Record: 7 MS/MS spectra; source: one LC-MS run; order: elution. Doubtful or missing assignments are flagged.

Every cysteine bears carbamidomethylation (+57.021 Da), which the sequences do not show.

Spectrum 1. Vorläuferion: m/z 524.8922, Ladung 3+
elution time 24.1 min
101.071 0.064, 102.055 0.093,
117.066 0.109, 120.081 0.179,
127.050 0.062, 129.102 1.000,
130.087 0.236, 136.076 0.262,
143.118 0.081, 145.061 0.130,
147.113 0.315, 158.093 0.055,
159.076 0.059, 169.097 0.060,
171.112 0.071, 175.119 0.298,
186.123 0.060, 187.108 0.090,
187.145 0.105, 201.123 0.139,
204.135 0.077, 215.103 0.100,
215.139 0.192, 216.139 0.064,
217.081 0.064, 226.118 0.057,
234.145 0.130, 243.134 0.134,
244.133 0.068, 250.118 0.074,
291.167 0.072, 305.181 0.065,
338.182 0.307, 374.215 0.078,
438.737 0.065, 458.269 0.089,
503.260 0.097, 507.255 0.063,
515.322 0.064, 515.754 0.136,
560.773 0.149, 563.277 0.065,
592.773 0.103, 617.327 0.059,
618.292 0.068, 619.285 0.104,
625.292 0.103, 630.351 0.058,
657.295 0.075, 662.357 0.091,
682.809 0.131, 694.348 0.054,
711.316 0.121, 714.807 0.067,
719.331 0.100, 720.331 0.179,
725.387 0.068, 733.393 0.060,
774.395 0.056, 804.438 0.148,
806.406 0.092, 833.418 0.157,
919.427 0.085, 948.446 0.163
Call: SGN(deam)EDEFRN(deam)M(ox)VTR
Assignment confidence: 70%
Not ruled out: something unlisted, 30%
Ion assignments: 102.06 -> imm. E | 117.07 -> a2 | 120.08 -> imm. F | 127.05 -> b2-H2O | 145.06 -> b2 | 158.09 -> y1-NH3 | 175.12 -> y1 | 458.27 -> y4-CH4SO | 560.77 -> y9-CH4SO^2 | 592.77 -> y9^2 | 619.29 -> y5-H2O | 625.29 -> y10-CH4SO^2 | 657.30 -> y10^2 | 682.81 -> y11-CH4SO^2 | 714.81 -> y11^2

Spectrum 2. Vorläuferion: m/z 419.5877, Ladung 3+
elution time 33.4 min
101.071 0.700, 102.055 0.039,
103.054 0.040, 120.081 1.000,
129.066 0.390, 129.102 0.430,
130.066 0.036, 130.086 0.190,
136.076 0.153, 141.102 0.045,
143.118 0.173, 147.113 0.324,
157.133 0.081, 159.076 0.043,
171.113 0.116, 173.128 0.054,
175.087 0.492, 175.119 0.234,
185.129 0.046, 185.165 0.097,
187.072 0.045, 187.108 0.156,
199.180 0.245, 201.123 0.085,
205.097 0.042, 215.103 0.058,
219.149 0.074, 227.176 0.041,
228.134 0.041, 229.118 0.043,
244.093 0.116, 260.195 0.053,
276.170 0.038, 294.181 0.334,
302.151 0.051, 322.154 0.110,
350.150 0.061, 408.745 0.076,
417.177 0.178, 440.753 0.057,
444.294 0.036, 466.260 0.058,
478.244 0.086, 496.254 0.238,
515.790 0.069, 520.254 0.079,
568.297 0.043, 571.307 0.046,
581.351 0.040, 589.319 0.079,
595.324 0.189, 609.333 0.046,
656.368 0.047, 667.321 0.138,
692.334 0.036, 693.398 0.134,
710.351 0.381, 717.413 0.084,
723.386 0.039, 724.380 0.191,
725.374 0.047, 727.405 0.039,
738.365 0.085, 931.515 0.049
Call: LIVDVIRFQPG
Assignment confidence: 25%
Not ruled out: AVLRDLTDILK, 5%; something unlisted, 70%
More than one peptide fits the precursor and some of the fragments.
Ion assignments (best match): 101.07 -> imm. Q | 120.08 -> imm. F | 199.18 -> a2 | 227.18 -> b2 | 408.75 -> y7^2 | 466.26 -> y8^2 | 515.79 -> y9^2 | 717.41 -> y6 | 931.52 -> y8

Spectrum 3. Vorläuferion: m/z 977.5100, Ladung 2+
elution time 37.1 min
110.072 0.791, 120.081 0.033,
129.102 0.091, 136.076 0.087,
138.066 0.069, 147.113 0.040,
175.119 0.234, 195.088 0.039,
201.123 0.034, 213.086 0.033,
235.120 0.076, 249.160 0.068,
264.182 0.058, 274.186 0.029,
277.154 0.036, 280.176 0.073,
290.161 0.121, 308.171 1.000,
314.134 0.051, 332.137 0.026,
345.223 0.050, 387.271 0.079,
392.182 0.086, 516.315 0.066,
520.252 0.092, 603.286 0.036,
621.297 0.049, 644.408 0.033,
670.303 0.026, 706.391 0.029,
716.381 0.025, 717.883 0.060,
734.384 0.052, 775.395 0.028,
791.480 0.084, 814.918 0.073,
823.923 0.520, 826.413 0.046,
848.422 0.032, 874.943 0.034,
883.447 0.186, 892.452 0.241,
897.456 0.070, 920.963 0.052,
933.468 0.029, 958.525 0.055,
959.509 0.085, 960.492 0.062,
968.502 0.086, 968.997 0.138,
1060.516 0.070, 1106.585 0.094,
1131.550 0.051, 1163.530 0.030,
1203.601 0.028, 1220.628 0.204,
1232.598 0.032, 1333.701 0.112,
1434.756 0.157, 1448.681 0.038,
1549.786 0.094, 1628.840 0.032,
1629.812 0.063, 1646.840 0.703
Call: LGHPDTLNQ(deam)GEFKELVR
Assignment confidence: 95%
Not ruled out: none
Taxon: Homo sapiens
Ion assignments: 110.07 -> imm. H | 120.08 -> imm. F | 175.12 -> y1 | 195.09 -> internal GH | 213.09 -> internal PD | 235.12 -> internal HP | 274.19 -> y2 | 280.18 -> a3 | 290.16 -> b3-H2O | 308.17 -> b3 | 314.13 -> internal PDT | 387.27 -> y3 | 516.32 -> y4 | 520.25 -> b5 | 603.29 -> b6-H2O | 621.30 -> b6 | 644.41 -> y5 | 670.30 -> internal PDTLNQ(deam) | 706.39 -> a7 | 717.88 -> y12^2 | 734.38 -> b7 | 775.40 -> y13^2 | 791.48 -> y6 | 814.92 -> y14-H2O^2 | 823.92 -> y14^2 | 848.42 -> b8 | 883.45 -> y15-H2O^2 | 892.45 -> y15^2 | 920.96 -> y16^2 | 968.50 -> precursor-H2O^2 | 969.00 -> precursor-NH3^2 | 1106.59 -> y9 | 1163.53 -> b11 | 1203.60 -> y10-NH3 | 1220.63 -> y10 | 1333.70 -> y11 | 1434.76 -> y12 | 1549.79 -> y13 | 1628.84 -> y14-H2O | 1629.81 -> y14-NH3 | 1646.84 -> y14

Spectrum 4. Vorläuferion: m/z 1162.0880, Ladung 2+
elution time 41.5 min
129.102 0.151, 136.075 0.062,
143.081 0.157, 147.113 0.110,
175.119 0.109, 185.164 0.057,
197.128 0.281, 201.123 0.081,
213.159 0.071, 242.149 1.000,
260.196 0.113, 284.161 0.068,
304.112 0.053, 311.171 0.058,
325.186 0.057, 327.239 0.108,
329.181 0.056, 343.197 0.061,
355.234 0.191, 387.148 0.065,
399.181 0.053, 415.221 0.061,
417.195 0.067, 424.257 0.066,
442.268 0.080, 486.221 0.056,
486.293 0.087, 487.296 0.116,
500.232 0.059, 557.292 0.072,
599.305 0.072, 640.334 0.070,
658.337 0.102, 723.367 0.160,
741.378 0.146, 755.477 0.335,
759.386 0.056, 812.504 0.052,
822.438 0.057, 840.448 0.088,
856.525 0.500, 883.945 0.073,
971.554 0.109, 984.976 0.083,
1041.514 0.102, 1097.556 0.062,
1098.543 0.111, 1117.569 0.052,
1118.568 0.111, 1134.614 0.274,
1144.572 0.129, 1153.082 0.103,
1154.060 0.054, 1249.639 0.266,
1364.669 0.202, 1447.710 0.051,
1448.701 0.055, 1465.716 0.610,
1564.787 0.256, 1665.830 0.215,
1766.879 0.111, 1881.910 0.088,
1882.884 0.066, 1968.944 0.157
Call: LGAIN(deam)STLSNQ(deam)SKEAFIDWAR
Assignment confidence: 40%
Not ruled out: LGAIN(deam)STLSN(deam)QSKEAFIDWAR, 20%; LGAISN(deam)TLSN(deam)QSKEAFIDWAR, 15%; something unlisted, 25%
Ion assignments (best match): 175.12 -> y1 | 201.12 -> internal LS | 242.15 -> b3 | 311.17 -> internal KEA-H2O | 327.24 -> a4 | 329.18 -> internal KEA | 355.23 -> b4 | 557.29 -> b6 | 640.33 -> b7-H2O | 658.34 -> b7 | 723.37 -> b14^2 | 840.45 -> b9-H2O | 883.95 -> y15^2 | 984.98 -> y17^2 | 1041.51 -> y18^2 | 1117.57 -> y9-H2O | 1118.57 -> y9-NH3 | 1153.08 -> precursor-H2O^2 | 1447.71 -> y12-H2O | 1448.70 -> y12-NH3 | 1465.72 -> y12 | 1665.83 -> y14 | 1766.88 -> y15 | 1968.94 -> y17

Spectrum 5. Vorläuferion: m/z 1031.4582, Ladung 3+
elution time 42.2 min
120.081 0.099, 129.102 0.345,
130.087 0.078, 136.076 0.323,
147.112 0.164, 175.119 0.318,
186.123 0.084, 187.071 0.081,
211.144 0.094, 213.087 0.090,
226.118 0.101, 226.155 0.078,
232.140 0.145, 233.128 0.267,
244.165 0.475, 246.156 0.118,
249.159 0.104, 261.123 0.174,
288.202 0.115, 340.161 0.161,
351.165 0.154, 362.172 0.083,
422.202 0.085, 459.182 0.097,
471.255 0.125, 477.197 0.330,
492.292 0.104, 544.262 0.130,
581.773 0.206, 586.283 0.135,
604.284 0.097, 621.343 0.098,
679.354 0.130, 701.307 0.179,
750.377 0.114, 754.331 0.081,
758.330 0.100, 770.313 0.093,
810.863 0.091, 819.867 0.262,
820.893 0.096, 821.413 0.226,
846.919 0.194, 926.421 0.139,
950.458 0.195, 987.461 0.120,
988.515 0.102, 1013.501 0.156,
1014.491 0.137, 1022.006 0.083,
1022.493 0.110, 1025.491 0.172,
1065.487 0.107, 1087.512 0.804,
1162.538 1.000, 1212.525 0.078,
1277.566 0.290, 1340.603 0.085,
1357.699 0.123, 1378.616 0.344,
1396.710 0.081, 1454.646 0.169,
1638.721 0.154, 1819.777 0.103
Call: not identified

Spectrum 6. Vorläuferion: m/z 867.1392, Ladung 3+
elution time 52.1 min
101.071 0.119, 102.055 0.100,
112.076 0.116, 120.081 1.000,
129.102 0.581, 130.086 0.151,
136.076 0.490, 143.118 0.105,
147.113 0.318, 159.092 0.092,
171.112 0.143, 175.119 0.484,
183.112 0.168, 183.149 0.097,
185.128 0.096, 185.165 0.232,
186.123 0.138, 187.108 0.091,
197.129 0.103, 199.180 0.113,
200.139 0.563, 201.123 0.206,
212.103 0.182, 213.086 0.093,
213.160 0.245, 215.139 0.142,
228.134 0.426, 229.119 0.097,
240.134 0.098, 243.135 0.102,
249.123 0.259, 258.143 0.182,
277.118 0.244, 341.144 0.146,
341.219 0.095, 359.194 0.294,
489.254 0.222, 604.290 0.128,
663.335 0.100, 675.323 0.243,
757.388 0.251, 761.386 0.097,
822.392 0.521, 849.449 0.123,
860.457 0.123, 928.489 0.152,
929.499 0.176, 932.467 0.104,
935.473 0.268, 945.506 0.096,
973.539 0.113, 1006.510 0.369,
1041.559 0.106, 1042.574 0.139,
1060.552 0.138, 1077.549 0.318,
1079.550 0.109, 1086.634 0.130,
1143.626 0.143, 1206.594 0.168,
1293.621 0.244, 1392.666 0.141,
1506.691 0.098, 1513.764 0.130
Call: GKDLSM(ox)IVLLPNEIDGLQ(deam)KLEEK
Assignment confidence: 80%
Not ruled out: something unlisted, 20%
Ion assignments: 102.06 -> imm. E | 129.10 -> y1-H2O | 130.09 -> y1-NH3 | 147.11 -> y1 | 186.12 -> b2 | 258.14 -> y2-H2O | 757.39 -> y13^2 | 761.39 -> b7 | 860.46 -> b8 | 928.49 -> y8-NH3 | 929.50 -> y8-NH3+i | 973.54 -> b9 | 1041.56 -> b19^2 | 1060.55 -> y9 | 1086.63 -> b10 | 1513.76 -> y13

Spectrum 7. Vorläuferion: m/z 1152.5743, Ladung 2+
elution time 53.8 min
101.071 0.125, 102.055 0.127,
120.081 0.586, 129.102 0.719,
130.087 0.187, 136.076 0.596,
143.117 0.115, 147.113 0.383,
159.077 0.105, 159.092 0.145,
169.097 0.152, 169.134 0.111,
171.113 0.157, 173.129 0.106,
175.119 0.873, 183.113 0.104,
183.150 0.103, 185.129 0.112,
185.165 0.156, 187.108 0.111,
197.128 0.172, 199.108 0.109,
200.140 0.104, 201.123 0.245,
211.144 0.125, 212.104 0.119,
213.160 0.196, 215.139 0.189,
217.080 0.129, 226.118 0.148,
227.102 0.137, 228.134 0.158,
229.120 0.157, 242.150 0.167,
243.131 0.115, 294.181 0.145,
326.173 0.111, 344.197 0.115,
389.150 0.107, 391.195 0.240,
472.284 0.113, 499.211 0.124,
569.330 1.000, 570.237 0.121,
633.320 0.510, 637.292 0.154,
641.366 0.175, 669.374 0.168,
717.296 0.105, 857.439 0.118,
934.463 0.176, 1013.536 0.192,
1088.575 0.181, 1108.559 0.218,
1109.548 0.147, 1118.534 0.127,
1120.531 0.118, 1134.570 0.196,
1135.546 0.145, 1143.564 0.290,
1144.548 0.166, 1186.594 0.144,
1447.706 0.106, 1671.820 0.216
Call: IRELESQ(deam)ISELQEDLESER
Assignment confidence: 65%
Not ruled out: something unlisted, 35%
Ion assignments: 101.07 -> imm. Q | 102.06 -> imm. E | 175.12 -> y1 | 391.20 -> y3 | 633.32 -> y5 | 641.37 -> b5 | 857.44 -> b7 | 1118.53 -> y9 | 1143.56 -> precursor-H2O^2 | 1186.59 -> b10 | 1447.71 -> y12 | 1671.82 -> b14

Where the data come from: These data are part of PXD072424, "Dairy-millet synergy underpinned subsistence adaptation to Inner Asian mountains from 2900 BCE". The specimen is from Homo sapiens. Sample conditions: material: dental calculus; extract: EDTA demineralization, FASP tryptic digest. The peptides result from digestion with trypsin. The measurements were made on Q Exactive HF.